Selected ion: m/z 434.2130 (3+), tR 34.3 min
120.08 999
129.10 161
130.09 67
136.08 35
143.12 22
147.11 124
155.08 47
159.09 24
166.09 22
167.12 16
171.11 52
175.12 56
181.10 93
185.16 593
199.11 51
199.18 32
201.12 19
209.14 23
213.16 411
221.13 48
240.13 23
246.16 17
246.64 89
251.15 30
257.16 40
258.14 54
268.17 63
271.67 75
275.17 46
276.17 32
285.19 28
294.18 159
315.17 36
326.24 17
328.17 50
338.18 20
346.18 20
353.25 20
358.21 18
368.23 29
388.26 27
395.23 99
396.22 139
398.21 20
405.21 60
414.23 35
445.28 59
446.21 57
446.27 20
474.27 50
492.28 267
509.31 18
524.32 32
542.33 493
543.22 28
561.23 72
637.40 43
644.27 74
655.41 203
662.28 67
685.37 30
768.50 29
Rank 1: KGEMDTFPTFK
Est. probability: 0.98
PTMs: none; Calculated mass: 1299.6169 Da; Precursor mass error: +0.2 ppm; Share of listed intensity explained: 43%; Bonds covered: 8 of 10; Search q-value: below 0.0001; Species: Mus musculus; Observed mass: 1299.617 Da; Residues the ladder does not order: K1-E3
Ion assignments: 120.08 [immonium F]; 492.28 [y4]; 129.10 [y1-H2O]; 294.18 [y2]; 147.11 [y1]; 395.23 [y3]; 246.64 [y4^2+]; 644.27 [b6-H2O]; 561.23 [b5]; 130.09 [y1-NH3]; 662.28 [b6]; 446.21 [b4]; 328.17 [internal TFP-H2O]; 474.27 [y4-H2O]; 315.17 [b3]; 276.17 [y2-H2O]; 543.22 [b5-H2O]; 346.18 [internal TFP]

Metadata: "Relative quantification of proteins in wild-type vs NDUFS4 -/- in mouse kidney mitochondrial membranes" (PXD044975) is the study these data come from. Sample organism: Mus musculus. Proteolytic enzyme: trypsin. Precursors were fragmented using HCD; instrument: Q Exactive HF.